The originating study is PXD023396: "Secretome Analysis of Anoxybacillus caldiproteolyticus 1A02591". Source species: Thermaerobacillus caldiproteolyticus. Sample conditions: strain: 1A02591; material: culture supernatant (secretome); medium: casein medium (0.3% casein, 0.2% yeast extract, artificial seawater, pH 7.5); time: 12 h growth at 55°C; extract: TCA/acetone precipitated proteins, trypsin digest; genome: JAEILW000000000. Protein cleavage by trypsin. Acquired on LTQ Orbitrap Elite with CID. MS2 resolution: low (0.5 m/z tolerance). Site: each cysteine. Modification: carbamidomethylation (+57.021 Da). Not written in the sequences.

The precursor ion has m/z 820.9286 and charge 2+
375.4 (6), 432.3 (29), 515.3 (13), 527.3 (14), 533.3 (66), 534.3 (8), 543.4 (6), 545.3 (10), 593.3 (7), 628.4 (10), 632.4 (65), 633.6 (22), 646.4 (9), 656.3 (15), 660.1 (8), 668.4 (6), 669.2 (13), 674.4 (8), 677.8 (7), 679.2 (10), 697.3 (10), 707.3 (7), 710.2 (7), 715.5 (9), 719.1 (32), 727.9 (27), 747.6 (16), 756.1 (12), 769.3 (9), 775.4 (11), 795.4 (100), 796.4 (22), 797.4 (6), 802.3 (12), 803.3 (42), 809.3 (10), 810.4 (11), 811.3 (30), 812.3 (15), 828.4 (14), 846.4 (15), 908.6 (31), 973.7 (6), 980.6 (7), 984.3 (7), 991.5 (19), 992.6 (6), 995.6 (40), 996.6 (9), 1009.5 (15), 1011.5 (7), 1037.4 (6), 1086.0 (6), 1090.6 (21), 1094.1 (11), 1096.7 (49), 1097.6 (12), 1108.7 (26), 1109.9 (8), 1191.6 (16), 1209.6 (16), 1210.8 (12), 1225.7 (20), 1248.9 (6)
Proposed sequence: SVTQETSLYVTGTVR, probability 99%
Calculated mass: 1639.8417 Da
Source protein: Asparagine--tRNA ligase (asnS, A0A7V9Z6T7)
Organism: Thermaerobacillus caldiproteolyticus
Annotation:
375.4: y3+
432.3: y4+
515.3: y5-H2O+
527.3: b5-H2O+
533.3: y5+
534.3: y5+ iso1
545.3: b5+
628.4: b6-H2O+
632.4: y6+
646.4: b6+
668.4: y12-H2O++
719.1: y13-H2O++
727.9: y13++
795.4: y7+
796.4: y7+ iso1
828.4: b8-H2O+
846.4: b8+
908.6: y8+
991.5: b9-H2O+
992.6: b9-H2O+ iso1
995.6: y9+
996.6: y9+ iso1
1009.5: b9+
1090.6: b10-H2O+
1096.7: y10+
1097.6: y10+ iso1
1108.7: b10+
1109.9: b10+ iso1
1191.6: b11-H2O+
1209.6: b11+
1210.8: b11+ iso1
1225.7: y11+